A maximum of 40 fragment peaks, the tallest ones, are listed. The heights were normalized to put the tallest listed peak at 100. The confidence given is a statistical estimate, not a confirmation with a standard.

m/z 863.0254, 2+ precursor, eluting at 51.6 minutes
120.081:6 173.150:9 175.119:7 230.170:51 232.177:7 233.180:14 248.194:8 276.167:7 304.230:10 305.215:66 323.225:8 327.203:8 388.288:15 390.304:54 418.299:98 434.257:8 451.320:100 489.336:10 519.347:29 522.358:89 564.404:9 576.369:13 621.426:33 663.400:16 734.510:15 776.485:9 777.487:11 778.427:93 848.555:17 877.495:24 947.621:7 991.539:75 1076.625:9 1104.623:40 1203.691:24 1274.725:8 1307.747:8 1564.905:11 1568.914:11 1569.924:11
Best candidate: [+304.2071]-LTGSDVNLVAK[+304.2071]
P(correct): 0.99
Mods: a TMTpro tag on the N-terminus and a TMTpro tag on K11 | Elemental formula: C64[13C]14H135N15[15N]4O23 | Theoretical neutral mass: 1724.0329 Da | Organism: Rattus norvegicus | Measured neutral mass: 1724.036 Da | Order not shown by the fragments: none
Fragment ions: 305.215 cleaved tag; 327.203 VNL internal; 390.304 a1; 418.299 b1; 451.320 y1; 519.347 b2; 522.358 y2; 576.369 b3; 621.426 y3; 663.400 b4; 734.510 y4; 778.427 b5; 848.555 y5; 877.495 b6; 947.621 y6; 991.539 b7; 1076.625 a8; 1104.623 b8; 1203.691 b9; 1274.725 b10; 1307.747 y10

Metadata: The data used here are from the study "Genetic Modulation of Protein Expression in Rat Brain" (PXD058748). Origin (species): Rattus norvegicus. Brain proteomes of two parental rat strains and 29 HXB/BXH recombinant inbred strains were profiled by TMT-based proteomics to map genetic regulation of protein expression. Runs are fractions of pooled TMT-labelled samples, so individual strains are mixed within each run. Sample details: material: whole brain. Peptides were produced with trypsin as the protease. Instrument: Orbitrap Fusion (fragmentation by HCD).